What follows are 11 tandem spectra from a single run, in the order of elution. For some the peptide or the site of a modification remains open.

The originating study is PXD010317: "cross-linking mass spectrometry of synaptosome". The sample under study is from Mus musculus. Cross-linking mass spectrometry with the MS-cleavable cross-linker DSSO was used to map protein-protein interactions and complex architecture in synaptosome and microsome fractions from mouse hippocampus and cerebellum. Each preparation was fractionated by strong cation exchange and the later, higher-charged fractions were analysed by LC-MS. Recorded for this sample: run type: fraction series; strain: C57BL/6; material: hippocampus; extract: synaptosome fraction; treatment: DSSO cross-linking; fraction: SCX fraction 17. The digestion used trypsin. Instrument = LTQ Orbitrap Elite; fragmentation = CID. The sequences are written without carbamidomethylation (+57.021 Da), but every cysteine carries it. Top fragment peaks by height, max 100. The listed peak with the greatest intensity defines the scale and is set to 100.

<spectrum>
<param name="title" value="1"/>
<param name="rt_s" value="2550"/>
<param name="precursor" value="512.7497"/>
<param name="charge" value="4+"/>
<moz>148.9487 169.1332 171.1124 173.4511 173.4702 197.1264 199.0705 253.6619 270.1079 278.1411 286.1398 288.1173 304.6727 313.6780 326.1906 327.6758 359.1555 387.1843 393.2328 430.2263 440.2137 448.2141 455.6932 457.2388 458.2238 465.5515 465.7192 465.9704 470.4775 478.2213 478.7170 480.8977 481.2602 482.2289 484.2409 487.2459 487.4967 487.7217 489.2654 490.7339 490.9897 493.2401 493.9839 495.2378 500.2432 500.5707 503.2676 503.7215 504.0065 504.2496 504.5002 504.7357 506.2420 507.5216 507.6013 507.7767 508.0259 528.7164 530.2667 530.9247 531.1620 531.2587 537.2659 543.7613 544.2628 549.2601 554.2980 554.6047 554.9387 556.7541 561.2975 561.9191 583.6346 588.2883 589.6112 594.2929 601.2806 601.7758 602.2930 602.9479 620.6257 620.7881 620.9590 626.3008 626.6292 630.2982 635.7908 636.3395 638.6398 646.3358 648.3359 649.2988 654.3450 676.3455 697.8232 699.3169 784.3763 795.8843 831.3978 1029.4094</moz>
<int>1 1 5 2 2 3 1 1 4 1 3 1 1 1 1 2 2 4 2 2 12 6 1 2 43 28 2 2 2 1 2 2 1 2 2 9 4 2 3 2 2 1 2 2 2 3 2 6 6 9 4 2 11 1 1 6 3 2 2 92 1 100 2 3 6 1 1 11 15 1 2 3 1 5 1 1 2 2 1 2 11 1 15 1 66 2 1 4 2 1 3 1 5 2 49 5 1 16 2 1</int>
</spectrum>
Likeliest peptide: AVN[Deamidated]TAPVPGQTPHDESDRR, almost certain, 98%
Explained peaks:
m/z 556.7541: y9++
m/z 620.7881: y10++
m/z 649.2988: y11++
m/z 697.8232: y12++
m/z 465.5515: y12+++
m/z 795.8843: y14++
m/z 530.9247: y14+++
m/z 831.3978: y15++
m/z 554.6047: y15+++
m/z 588.2883: y16+++
m/z 626.6292: y17+++
m/z 171.1124: b2
m/z 286.1398: b3
m/z 387.1843: b4
m/z 458.2238: b5
m/z 654.3450: b7
m/z 440.2137: b5-H2O
m/z 537.2659: b6-H2O
m/z 636.3395: b7-H2O
m/z 430.2263: a5
m/z 169.1332: int(PV-CO)
m/z 197.1264: int(PV)
m/z 270.1079: int(N[Deamidated]TA-H2O)
m/z 288.1173: int(N[Deamidated]TA)
m/z 531.2587: y14+++ isotope
m/z 554.9387: y15+++ isotope

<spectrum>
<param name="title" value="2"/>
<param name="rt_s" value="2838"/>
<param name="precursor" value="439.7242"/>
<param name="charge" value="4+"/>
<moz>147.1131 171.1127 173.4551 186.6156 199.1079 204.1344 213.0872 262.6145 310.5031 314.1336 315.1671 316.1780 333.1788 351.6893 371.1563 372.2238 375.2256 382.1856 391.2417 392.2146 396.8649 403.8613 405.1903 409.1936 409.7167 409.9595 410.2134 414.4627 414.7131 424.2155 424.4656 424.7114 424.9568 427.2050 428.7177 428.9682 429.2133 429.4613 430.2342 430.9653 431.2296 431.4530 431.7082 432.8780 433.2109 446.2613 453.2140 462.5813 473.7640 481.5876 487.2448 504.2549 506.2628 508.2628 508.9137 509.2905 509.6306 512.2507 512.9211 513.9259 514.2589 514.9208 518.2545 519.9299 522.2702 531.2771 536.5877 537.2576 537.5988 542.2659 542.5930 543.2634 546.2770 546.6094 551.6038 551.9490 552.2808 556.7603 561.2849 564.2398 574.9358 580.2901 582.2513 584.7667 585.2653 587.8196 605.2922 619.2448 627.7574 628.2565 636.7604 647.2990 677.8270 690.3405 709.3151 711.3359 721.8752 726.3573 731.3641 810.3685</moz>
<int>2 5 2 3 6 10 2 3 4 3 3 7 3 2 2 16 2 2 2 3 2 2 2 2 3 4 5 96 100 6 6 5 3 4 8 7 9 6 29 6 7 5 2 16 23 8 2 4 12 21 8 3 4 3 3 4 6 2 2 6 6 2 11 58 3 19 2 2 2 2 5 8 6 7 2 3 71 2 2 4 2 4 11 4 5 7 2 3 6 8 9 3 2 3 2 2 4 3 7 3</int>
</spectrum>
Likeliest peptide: TPN[Deamidated]GPNIDKKEDLEGK, almost certain, 98%
Explained peaks:
m/z 147.1131: y1
m/z 204.1344: y2
m/z 333.1788: y3
m/z 446.2613: y4
m/z 561.2849: y5
m/z 409.7167: y7++
m/z 473.7640: y8++
m/z 316.1780: y8+++
m/z 531.2771: y9++
m/z 587.8196: y10++
m/z 392.2146: y10+++
m/z 430.2342: y11+++
m/z 462.5813: y12+++
m/z 721.8752: y13++
m/z 481.5876: y13+++
m/z 519.9299: y14+++
m/z 552.2808: y15+++
m/z 414.4627: y15++++
m/z 199.1079: b2
m/z 314.1336: b3
m/z 371.1563: b4
m/z 582.2513: b6
m/z 810.3685: b8
m/z 518.2545: b14+++
m/z 537.2576: b15+++
m/z 315.1671: y3-H2O
m/z 522.2702: y9-H2O++
m/z 564.2398: b6-H2O
m/z 647.2990: b12-NH3++
m/z 171.1127: a2
m/z 372.2238: int(DKK)
m/z 414.7131: y15++++ isotope

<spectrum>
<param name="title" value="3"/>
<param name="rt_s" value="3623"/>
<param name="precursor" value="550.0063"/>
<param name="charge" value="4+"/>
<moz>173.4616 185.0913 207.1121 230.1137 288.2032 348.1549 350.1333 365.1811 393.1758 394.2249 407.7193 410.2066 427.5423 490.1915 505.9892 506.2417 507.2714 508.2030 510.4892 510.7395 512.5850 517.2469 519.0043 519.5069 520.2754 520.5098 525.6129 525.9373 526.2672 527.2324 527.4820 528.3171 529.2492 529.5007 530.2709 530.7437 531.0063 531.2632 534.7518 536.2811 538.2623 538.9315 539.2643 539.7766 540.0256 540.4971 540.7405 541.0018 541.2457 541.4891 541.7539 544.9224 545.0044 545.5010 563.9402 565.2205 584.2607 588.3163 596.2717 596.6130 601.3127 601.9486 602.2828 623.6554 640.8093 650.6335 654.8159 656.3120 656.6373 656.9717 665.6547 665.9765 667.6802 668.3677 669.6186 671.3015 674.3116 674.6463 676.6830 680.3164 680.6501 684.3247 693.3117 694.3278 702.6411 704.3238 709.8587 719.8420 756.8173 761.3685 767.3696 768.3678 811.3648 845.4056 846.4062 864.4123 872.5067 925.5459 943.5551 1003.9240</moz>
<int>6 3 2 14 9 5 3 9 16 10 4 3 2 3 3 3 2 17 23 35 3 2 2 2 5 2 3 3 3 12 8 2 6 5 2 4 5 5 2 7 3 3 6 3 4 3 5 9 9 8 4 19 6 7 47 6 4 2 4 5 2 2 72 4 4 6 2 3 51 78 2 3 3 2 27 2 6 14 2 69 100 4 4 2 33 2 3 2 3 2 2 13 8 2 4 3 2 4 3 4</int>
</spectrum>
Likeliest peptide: SAAYN[Deamidated]GPPASPSHETGAFAHAR, highly likely, 85%
Explained peaks:
m/z 640.8093: y12++
m/z 427.5423: y12+++
m/z 684.3247: y13++
m/z 719.8420: y14++
m/z 768.3678: y15++
m/z 512.5850: y15+++
m/z 845.4056: y17++
m/z 563.9402: y17+++
m/z 602.2828: y18+++
m/z 656.6373: y19+++
m/z 680.3164: y20+++
m/z 510.4892: y20++++
m/z 230.1137: b3
m/z 393.1758: b4
m/z 508.2030: b5
m/z 565.2205: b6
m/z 490.1915: b5-H2O
m/z 365.1811: a4
m/z 545.5010: prec-H2O++++
m/z 350.1333: int(AYN[Deamidated])
m/z 510.7395: y20++++ isotope
m/z 656.9717: y19+++ isotope
m/z 680.6501: y20+++ isotope

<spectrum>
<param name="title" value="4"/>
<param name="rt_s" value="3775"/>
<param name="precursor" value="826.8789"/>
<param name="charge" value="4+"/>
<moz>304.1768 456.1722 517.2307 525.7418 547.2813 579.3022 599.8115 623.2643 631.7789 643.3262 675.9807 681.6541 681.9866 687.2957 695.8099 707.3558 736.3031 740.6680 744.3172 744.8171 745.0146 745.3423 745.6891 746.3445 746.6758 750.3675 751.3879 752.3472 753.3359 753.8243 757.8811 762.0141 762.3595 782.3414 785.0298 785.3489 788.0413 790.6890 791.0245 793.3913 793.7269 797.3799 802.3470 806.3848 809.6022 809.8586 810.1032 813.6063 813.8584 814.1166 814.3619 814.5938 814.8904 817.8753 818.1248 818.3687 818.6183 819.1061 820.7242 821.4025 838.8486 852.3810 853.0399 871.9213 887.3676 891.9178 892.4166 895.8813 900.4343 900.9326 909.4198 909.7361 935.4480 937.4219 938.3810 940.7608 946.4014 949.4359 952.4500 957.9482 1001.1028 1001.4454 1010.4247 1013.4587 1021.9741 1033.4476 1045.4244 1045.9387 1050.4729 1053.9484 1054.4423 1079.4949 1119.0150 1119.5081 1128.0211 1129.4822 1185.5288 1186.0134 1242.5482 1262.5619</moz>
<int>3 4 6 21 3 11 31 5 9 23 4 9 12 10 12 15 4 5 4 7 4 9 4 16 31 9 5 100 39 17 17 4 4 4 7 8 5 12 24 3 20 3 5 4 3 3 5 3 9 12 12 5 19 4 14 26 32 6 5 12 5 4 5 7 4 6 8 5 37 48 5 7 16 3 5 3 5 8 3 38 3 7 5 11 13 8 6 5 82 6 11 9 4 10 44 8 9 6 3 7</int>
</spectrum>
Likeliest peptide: FRFQGNANDPDQN[Deamidated]GNNTQSPPSRDVSPTSR, almost certain, 98%
Explained peaks:
m/z 547.2813: y5
m/z 599.8115: y11++
m/z 643.3262: y12++
m/z 707.3558: y13++
m/z 757.8811: y14++
m/z 814.8904: y15++
m/z 871.9213: y16++
m/z 900.4343: y17++
m/z 957.9482: y18++
m/z 1021.9741: y19++
m/z 681.6541: y19+++
m/z 1079.4949: y20++
m/z 1128.0211: y21++
m/z 752.3472: y21+++
m/z 1185.5288: y22++
m/z 790.6890: y22+++
m/z 1242.5482: y23++
m/z 852.3810: y24+++
m/z 1001.1028: y28+++
m/z 304.1768: b2
m/z 579.3022: b4
m/z 750.3675: b6
m/z 821.4025: b7
m/z 935.4480: b8
m/z 1050.4729: b9
m/z 525.7418: b9++
m/z 1262.5619: b11
m/z 631.7789: b11++
m/z 695.8099: b12++
m/z 838.8486: b15++
m/z 895.8813: b16++
m/z 946.4014: b17++
m/z 1010.4247: b18++
m/z 1053.9484: b19++
m/z 806.3848: y15-NH3++
m/z 891.9178: y17-NH3++
m/z 949.4359: y18-NH3++
m/z 1013.4587: y19-NH3++
m/z 1119.0150: y21-H2O++
m/z 1119.5081: y21-NH3++
m/z 1033.4476: b9-NH3
m/z 517.2307: b9-NH3++
m/z 623.2643: b11-NH3++
m/z 687.2957: b12-NH3++
m/z 744.3172: b13-H2O++
m/z 744.8171: b13-NH3++
m/z 887.3676: b16-NH3++
m/z 1045.4244: b19-NH3++
m/z 1186.0134: b22-NH3++
m/z 456.1722: int(DPDQ)
m/z 681.9866: y19+++ isotope
m/z 791.0245: y22+++ isotope
m/z 892.4166: y17-NH3++ isotope
m/z 900.9326: y17++ isotope
m/z 1001.4454: y28+++ isotope
m/z 1054.4423: b19++ isotope

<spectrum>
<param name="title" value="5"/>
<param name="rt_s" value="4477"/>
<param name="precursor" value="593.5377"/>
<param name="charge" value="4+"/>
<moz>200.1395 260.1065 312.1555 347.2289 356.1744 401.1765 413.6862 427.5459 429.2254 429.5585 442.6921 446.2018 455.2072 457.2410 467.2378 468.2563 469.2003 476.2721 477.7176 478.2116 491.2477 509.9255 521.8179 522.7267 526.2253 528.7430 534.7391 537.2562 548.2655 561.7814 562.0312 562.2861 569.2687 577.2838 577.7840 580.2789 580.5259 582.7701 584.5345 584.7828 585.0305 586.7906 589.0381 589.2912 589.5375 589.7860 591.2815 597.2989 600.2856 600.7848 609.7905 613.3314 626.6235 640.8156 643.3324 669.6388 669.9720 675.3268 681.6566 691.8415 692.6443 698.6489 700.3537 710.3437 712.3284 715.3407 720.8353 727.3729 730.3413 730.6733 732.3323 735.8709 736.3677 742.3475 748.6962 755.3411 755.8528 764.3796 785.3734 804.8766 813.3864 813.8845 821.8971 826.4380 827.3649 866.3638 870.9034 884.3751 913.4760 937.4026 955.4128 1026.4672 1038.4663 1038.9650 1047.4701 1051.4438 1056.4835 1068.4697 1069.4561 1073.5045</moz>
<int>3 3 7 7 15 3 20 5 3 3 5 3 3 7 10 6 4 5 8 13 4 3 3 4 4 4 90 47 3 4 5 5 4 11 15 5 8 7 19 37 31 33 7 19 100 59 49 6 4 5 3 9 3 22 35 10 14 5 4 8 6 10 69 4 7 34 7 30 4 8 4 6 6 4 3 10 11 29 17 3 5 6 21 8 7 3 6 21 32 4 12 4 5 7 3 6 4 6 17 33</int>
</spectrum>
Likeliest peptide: QVTREDDGANIVCSVNHESLK, almost certain, 99%
Explained peaks:
m/z 347.2289: y3
m/z 476.2721: y4
m/z 613.3314: y5
m/z 727.3729: y6
m/z 826.4380: y7
m/z 913.4760: y8
m/z 457.2410: y8++
m/z 1073.5045: y9
m/z 537.2562: y9++
m/z 586.7906: y10++
m/z 643.3324: y11++
m/z 429.2254: y11+++
m/z 700.3537: y12++
m/z 467.2378: y12+++
m/z 735.8709: y13++
m/z 764.3796: y14++
m/z 509.9255: y14+++
m/z 821.8971: y15++
m/z 548.2655: y15+++
m/z 681.6566: y18+++
m/z 715.3407: y19+++
m/z 600.2856: b11++
m/z 1056.4835: b19++
m/z 742.3475: b20+++
m/z 710.3437: y6-NH3
m/z 528.7430: y9-NH3++
m/z 577.7840: y10-H2O++
m/z 691.8415: y12-NH3++
m/z 813.3864: y15-NH3++
m/z 312.1555: b3-NH3
m/z 468.2563: b4-NH3
m/z 597.2989: b5-NH3
m/z 712.3284: b6-NH3
m/z 356.1744: b6-H2O++
m/z 413.6862: b7-H2O++
m/z 884.3751: b8-NH3
m/z 442.6921: b8-NH3++
m/z 955.4128: b9-NH3
m/z 477.7176: b9-H2O++
m/z 478.2116: b9-NH3++
m/z 1068.4697: b10-H2O
m/z 1069.4561: b10-NH3
m/z 534.7391: b10-H2O++
m/z 591.2815: b11-H2O++
m/z 640.8156: b12-H2O++
m/z 720.8353: b13-H2O++
m/z 813.8845: b15-H2O++
m/z 870.9034: b16-H2O++
m/z 1047.4701: b19-H2O++
m/z 200.1395: a2
m/z 589.0381: prec-H2O++++
m/z 260.1065: int(VC)
m/z 401.1765: int(RED)
m/z 429.5585: y11+++ isotope
m/z 589.2912: prec-H2O++++ isotope
m/z 600.7848: b11++ isotope
m/z 736.3677: y13++ isotope

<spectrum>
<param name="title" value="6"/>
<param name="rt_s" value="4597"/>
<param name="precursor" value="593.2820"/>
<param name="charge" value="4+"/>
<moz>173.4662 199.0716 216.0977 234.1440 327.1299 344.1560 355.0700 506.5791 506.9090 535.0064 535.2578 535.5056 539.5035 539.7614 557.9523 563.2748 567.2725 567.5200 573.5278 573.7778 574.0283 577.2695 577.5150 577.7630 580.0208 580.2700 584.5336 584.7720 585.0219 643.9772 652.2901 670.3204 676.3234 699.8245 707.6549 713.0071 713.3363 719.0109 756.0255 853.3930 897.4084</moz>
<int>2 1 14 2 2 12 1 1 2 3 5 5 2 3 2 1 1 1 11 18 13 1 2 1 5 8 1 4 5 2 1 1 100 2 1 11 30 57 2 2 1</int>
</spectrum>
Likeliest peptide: SQQPGGQLRN[Deamidated]GGQHAIDDFESK, more likely than not, 80%
Explained peaks:
m/z 234.1440: y2
m/z 853.3930: y7
m/z 652.2901: y12++
m/z 563.2748: y15+++
m/z 643.9772: y18+++
m/z 676.3234: y19+++
m/z 719.0109: y20+++
m/z 216.0977: b2
m/z 344.1560: b3
m/z 506.5791: b15+++
m/z 199.0716: b2-NH3
m/z 327.1299: b3-NH3
m/z 506.9090: b15+++ isotope

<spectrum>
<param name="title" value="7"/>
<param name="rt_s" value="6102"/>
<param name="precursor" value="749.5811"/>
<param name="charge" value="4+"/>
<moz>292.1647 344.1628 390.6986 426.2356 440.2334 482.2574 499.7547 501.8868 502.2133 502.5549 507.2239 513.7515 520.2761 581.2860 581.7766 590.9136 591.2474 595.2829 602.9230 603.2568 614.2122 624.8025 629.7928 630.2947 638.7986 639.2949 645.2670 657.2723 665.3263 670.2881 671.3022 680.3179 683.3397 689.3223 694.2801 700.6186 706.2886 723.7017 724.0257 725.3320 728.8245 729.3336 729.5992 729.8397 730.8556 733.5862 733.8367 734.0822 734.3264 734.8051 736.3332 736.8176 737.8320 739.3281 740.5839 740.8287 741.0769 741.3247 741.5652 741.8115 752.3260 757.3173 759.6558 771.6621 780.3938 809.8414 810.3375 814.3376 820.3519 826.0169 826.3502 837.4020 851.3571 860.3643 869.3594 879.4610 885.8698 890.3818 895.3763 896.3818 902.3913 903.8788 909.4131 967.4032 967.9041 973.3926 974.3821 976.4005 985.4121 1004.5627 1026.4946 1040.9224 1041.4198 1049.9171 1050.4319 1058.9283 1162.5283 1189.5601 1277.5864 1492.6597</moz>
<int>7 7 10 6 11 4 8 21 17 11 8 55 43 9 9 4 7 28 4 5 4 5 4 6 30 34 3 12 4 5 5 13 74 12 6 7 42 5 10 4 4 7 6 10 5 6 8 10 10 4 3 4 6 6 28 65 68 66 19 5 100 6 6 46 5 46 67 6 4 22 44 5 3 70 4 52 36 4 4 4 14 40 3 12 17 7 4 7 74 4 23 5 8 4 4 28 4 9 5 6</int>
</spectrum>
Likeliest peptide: YKVEYPVM[Oxidation]YSTDPEN[Deamidated]GHMFNCIQR, highly likely, 95%
Explained peaks:
m/z 837.4020: y6
m/z 1162.5283: y9
m/z 752.3260: y12++
m/z 501.8868: y12+++
m/z 809.8414: y13++
m/z 860.3643: y14++
m/z 903.8788: y15++
m/z 602.9230: y15+++
m/z 985.4121: y16++
m/z 657.2723: y16+++
m/z 1058.9283: y17++
m/z 706.2886: y17+++
m/z 771.6621: y19+++
m/z 826.0169: y20+++
m/z 292.1647: b2
m/z 520.2761: b4
m/z 683.3397: b5
m/z 780.3938: b6
m/z 390.6986: b6++
m/z 879.4610: b7
m/z 440.2334: b7++
m/z 1026.4946: b8
m/z 513.7515: b8++
m/z 1189.5601: b9
m/z 595.2829: b9++
m/z 638.7986: b10++
m/z 689.3223: b11++
m/z 1492.6597: b12
m/z 976.4005: y16-H2O++
m/z 1049.9171: y17-H2O++
m/z 665.3263: b5-H2O
m/z 629.7928: b10-H2O++
m/z 680.3179: b11-H2O++
m/z 737.8320: b12-H2O++
m/z 733.5862: prec-CH4SO++++
m/z 344.1628: int(PVM[Oxidation])
m/z 507.2239: int(YPVM[Oxidation])
m/z 603.2568: y15+++ isotope
m/z 639.2949: b10++ isotope
m/z 733.8367: prec-CH4SO++++ isotope
m/z 734.0822: prec-CH4SO++++ 2nd isotope
m/z 734.3264: prec-CH4SO++++ 3rd isotope
m/z 810.3375: y13++ isotope
m/z 826.3502: y20+++ isotope

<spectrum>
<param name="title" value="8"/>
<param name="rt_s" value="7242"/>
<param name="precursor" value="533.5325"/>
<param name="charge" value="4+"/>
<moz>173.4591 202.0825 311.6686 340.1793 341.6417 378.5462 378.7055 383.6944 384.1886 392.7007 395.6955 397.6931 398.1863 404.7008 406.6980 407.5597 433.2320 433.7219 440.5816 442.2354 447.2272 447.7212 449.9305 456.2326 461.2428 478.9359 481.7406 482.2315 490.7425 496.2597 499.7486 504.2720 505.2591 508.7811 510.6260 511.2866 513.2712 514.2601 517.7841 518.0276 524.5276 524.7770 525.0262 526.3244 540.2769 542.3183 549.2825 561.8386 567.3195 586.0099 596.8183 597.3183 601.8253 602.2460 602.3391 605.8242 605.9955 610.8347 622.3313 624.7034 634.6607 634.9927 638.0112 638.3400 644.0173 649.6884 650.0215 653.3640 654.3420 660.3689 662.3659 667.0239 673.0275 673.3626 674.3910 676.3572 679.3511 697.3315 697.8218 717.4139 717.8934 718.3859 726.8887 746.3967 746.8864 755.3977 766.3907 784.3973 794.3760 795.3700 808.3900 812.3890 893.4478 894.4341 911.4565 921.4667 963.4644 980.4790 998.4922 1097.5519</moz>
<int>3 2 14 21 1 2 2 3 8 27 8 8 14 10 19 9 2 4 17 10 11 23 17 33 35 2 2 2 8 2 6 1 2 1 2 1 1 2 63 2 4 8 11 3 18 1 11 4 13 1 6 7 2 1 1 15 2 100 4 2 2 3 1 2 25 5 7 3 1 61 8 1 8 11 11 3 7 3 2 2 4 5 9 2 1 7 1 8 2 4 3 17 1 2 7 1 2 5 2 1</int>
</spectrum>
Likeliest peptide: NSDRT[Formyl]PLVSVLLEGPPHSGK, about even, 60% or NS[Formyl]DRTPLVSVLLEGPPHSGK, less likely, 25%
The doubt is over which residue is modified.
Explained peaks, taking the likeliest candidate:
m/z 622.3313: y6
m/z 311.6686: y6++
m/z 679.3511: y7
m/z 340.1793: y7++
m/z 808.3900: y8
m/z 404.7008: y8++
m/z 461.2428: y9++
m/z 517.7841: y10++
m/z 567.3195: y11++
m/z 378.5462: y11+++
m/z 610.8347: y12++
m/z 407.5597: y12+++
m/z 660.3689: y13++
m/z 440.5816: y13+++
m/z 510.6260: y15+++
m/z 644.0173: y18+++
m/z 673.0275: y19+++
m/z 202.0825: b2
m/z 602.2460: b5
m/z 812.3890: b7
m/z 406.6980: b7++
m/z 911.4565: b8
m/z 456.2326: b8++
m/z 998.4922: b9
m/z 499.7486: b9++
m/z 1097.5519: b10
m/z 549.2825: b10++
m/z 605.8242: b11++
m/z 662.3659: b12++
m/z 726.8887: b13++
m/z 755.3977: b14++
m/z 395.6955: y8-H2O++
m/z 508.7811: y10-H2O++
m/z 601.8253: y12-H2O++
m/z 341.6417: b6-NH3++
m/z 794.3760: b7-H2O
m/z 795.3700: b7-NH3
m/z 397.6931: b7-H2O++
m/z 398.1863: b7-NH3++
m/z 893.4478: b8-H2O
m/z 894.4341: b8-NH3
m/z 447.2272: b8-H2O++
m/z 447.7212: b8-NH3++
m/z 980.4790: b9-H2O
m/z 490.7425: b9-H2O++
m/z 540.2769: b10-H2O++
m/z 596.8183: b11-H2O++
m/z 653.3640: b12-H2O++
m/z 746.3967: b14-H2O++
m/z 746.8864: b14-NH3++
m/z 784.3973: a7
m/z 597.3183: b11-H2O++ isotope
m/z 673.3626: y19+++ isotope

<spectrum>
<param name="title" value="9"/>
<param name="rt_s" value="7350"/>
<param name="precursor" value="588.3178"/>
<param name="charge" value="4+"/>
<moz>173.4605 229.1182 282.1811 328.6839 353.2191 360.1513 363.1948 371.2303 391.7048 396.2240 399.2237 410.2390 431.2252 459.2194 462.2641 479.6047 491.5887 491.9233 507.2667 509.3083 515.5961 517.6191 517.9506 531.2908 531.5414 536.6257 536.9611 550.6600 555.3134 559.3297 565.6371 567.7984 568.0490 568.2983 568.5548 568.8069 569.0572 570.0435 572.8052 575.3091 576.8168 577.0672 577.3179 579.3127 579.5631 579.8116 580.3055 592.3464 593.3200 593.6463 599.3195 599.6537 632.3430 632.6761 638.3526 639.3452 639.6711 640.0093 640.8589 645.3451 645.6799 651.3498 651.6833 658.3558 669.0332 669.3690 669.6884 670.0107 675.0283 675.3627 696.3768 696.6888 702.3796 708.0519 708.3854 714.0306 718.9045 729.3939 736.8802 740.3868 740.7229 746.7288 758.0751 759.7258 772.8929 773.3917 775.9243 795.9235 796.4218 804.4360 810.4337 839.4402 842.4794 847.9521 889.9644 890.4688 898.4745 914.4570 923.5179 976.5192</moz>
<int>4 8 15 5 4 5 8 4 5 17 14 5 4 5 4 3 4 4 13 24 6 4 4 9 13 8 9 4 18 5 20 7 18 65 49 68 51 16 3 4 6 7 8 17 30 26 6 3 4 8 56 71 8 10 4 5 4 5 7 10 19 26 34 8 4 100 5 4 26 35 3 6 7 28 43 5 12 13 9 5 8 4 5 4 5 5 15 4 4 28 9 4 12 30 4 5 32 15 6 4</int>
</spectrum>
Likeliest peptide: IS[Formyl]VAGVTSGNVGYLAHAIHQVTK, more likely than not, 75% or ISVAGVT[Formyl]SGNVGYLAHAIHQVTK, less likely, 5%
The doubt is over which residue is modified.
Explained peaks, taking the likeliest candidate:
m/z 559.3297: y10++
m/z 640.8589: y11++
m/z 669.3690: y12++
m/z 718.9045: y13++
m/z 479.6047: y13+++
m/z 775.9243: y14++
m/z 517.6191: y14+++
m/z 804.4360: y15++
m/z 536.6257: y15+++
m/z 847.9521: y16++
m/z 565.6371: y16+++
m/z 898.4745: y17++
m/z 599.3195: y17+++
m/z 632.3430: y18+++
m/z 976.5192: y19++
m/z 651.3498: y19+++
m/z 675.0283: y20+++
m/z 708.0519: y21+++
m/z 531.2908: y21++++
m/z 229.1182: b2
m/z 399.2237: b4
m/z 555.3134: b6
m/z 914.4570: b10
m/z 795.9235: y15-NH3++
m/z 839.4402: y16-NH3++
m/z 889.9644: y17-NH3++
m/z 638.3526: b7-H2O
m/z 371.2303: a4
m/z 360.1513: int(TSGN)
m/z 517.9506: y14+++ isotope
m/z 531.5414: y21++++ isotope
m/z 536.9611: y15+++ isotope
m/z 599.6537: y17+++ isotope
m/z 632.6761: y18+++ isotope
m/z 651.6833: y19+++ isotope
m/z 675.3627: y20+++ isotope
m/z 708.3854: y21+++ isotope
m/z 796.4218: y15-NH3++ isotope
m/z 890.4688: y17-NH3++ isotope

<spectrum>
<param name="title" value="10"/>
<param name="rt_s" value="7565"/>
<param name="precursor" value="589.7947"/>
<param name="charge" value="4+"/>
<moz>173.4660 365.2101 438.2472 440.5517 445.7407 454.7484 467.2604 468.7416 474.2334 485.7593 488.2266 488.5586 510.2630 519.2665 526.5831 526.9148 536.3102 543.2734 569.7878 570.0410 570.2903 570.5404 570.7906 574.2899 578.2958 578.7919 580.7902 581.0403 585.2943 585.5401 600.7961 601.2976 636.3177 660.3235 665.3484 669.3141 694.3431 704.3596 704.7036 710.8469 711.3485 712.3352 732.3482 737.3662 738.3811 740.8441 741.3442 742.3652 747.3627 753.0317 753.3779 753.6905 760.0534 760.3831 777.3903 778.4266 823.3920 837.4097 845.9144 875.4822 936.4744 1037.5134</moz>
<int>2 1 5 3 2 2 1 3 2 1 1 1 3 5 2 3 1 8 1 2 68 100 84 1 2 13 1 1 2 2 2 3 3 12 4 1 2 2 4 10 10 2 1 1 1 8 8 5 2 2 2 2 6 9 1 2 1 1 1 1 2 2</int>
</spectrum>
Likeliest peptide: VPRPEDT[Formyl]LTYADLDMVHLSR, about even, 40%
Explained peaks:
m/z 485.7593: y8++
m/z 543.2734: y9++
m/z 578.7919: y10++
m/z 660.3235: y11++
m/z 440.5517: y11+++
m/z 710.8469: y12++
m/z 474.2334: y12+++
m/z 753.0317: y19+++
m/z 823.3920: b7
m/z 936.4744: b8
m/z 468.7416: b8++
m/z 519.2665: b9++
m/z 600.7961: b10++
m/z 636.3177: b11++
m/z 569.7878: y10-H2O++
m/z 510.2630: b9-H2O++
m/z 585.2943: prec-H2O++++
m/z 585.5401: prec-NH3++++
m/z 601.2976: b10++ isotope
m/z 711.3485: y12++ isotope

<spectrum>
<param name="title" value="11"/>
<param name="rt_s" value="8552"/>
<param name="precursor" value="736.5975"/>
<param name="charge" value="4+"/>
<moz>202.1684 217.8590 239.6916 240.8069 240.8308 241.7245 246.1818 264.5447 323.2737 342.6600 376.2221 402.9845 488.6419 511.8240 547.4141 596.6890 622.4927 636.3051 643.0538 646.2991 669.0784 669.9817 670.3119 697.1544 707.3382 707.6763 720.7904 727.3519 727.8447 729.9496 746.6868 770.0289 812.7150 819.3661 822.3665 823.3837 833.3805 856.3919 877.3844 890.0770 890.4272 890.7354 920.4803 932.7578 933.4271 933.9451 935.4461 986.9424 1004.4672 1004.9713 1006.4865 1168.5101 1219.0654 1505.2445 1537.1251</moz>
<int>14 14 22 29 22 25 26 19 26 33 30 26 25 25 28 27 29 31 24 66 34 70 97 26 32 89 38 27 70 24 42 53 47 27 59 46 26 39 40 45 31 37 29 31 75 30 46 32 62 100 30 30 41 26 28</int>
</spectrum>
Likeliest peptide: KSEPSSPDHGSSAIEQDLAALDAEMTQK at M+1, highly likely, 90%
Explained peaks:
m/z 376.2221: y3
m/z 636.3051: y5
m/z 707.3382: y6
m/z 822.3665: y7
m/z 935.4461: y8
m/z 1006.4865: y9
m/z 819.3661: b16++
m/z 933.4271: b18++
m/z 646.2991: b19+++
m/z 1004.4672: b20++
m/z 669.9817: b20+++
m/z 707.6763: b21+++
m/z 812.7150: b24+++
m/z 856.3919: b25+++
m/z 890.0770: b26+++
m/z 932.7578: b27+++
m/z 670.3119: b20+++ isotope
m/z 1004.9713: b20++ isotope